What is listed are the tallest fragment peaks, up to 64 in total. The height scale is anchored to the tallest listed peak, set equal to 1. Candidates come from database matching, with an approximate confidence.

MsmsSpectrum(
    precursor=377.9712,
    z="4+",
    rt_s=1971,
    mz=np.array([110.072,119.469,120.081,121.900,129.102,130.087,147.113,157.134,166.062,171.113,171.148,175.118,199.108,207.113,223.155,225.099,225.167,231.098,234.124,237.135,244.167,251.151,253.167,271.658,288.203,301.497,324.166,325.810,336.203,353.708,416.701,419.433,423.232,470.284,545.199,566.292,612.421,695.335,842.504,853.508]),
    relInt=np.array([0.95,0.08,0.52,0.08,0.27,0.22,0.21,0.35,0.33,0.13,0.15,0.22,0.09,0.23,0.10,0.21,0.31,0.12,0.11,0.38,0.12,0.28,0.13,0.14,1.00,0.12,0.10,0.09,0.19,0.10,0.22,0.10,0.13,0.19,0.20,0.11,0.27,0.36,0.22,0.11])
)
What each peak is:
- H immonium, 110.07
- F immonium, 120.08
- y1-H2O, 129.10
- y1-NH3, 130.09
- y1, 147.11
- a2, 171.15
- int. VHS, 324.17
- b3, 336.20
- b4, 423.23
- y8^2, 470.28
- y5, 612.42
- y7, 842.50
What it could be:
* VVHSFPTEIRPVK 98%
Measured neutral mass: 1507.856 Da
Order not fixed by the main ion series: V1-H3, T7-E8, I9-V12

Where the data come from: Source species: Streptomyces peucetius subsp. caesius. The protein sample was treated with trypsin for digestion. Which instrument and fragmentation? Q Exactive HF and HCD.